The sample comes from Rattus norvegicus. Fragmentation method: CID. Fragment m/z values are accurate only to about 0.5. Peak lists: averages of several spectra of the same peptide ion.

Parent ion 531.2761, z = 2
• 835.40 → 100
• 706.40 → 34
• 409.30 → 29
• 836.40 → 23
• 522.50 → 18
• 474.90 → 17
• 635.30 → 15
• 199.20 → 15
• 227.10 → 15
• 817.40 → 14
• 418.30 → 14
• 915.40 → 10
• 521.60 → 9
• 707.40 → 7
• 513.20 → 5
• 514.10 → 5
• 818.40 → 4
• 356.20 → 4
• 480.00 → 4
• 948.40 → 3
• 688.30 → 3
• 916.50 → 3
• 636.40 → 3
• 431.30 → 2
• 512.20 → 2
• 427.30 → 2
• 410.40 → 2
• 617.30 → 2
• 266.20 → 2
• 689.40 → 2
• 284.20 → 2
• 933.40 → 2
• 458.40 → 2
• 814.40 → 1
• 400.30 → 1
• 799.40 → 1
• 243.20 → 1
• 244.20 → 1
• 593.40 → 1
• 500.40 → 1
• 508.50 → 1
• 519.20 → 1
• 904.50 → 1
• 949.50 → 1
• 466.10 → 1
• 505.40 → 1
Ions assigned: 284.20 = y2 +HK, 431.30 = y3 +F, 635.30 = y5 +CT, 706.40 = y6 +A, 835.40 = y7 +E, 418.30 = y7^2, 948.40 = y8 +L, 474.90 = y8^2, 227.10 = b2 +LL, 356.20 = b3 +E, 427.30 = b4 +A, 915.40 = b8, 688.30 = y6-H2O, 817.40 = y7-H2O, 512.20 = b5-H2O, 513.20 = b5-NH3, 199.20 = a2, 409.30 = b4-H2O or y7-H2O^2, 522.50 = precursor-H2O^2, 636.40 = y5+i, 707.40 = y6+i, 836.40 = y7+i, 916.50 = b8+i, 949.50 = y8+i
Best candidate: LLEACTFHK (secure)
Molecular formula: C48H76N12O13S
Matched intensity: 88%
Bond coverage: 7 of 8
Taxon: Rattus norvegicus
Order not fixed by the main ion series: C5-T6